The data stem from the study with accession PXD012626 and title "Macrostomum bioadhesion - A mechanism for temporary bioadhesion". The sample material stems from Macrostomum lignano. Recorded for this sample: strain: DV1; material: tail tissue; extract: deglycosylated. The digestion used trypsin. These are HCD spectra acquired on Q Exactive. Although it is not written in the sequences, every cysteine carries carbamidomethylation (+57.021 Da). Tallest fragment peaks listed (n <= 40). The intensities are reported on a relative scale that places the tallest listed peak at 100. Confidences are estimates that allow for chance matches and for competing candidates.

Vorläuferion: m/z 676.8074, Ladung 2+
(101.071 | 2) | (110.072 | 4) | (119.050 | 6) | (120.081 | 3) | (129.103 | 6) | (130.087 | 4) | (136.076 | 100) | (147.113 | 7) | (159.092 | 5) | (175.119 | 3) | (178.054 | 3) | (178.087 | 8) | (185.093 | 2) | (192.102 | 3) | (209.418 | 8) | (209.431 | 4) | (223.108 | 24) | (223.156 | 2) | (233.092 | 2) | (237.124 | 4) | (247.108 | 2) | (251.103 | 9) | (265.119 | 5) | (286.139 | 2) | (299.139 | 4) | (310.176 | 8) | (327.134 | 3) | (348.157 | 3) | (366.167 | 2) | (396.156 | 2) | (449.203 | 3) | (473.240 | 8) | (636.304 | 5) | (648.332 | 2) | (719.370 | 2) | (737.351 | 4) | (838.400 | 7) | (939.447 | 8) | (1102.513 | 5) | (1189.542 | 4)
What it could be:
* YSYTTTYYYK, confident, 99%
Elemental formula: C66H85N11O20 | Calculated monoisotopic mass: 1351.5972 Da | Precursor neutral mass: 1351.600 Da | Order not fixed by the main ion series: none
Fragment matches:
y1 +K	147.113
y2 +Y	310.176
y3 +Y	473.240
y4 +Y	636.304
y5 +T	737.351
y6 +T	838.400
y7 +T	939.447
y8 +Y	1102.513
y9 +S	1189.542
b2 +YS	251.103
y1-H2O	129.103
y1-NH3	130.087
b2-H2O	233.092
b3-H2O	396.156
a2	223.108
int. YT-CO	237.124
int. YT-H2O	247.108
int. YT	265.119
int. YY-CO	299.139
int. YY	327.134
int. YTT-H2O	348.157
int. YTT	366.167
Imm-Y	136.076